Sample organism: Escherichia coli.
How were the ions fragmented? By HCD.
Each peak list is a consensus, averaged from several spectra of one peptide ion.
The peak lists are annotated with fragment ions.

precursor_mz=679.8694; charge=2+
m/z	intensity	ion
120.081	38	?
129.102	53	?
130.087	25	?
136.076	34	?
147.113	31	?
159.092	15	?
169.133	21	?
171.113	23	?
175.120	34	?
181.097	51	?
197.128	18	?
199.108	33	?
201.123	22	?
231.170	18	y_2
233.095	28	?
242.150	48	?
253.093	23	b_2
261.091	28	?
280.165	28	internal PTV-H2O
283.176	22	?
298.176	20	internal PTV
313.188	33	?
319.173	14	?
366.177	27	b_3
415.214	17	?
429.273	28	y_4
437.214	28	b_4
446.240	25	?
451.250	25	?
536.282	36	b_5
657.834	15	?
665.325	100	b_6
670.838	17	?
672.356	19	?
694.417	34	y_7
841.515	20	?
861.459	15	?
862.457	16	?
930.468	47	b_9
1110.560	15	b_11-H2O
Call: HDLAVEPPAPTVL
Posterior probability: 99%
Modified residues: none | Molecular formula: C62H99N15O19 | Matched intensity: 35% | Bond coverage: 7 of 12 | Protein: Phosphopentomutase (deoB, P0A6K6) | Position in protein: 231-243 | Protein's organism: Escherichia coli | Residues the ladder does not order: H1-D2, P7-A9, P10-T11, V12-L13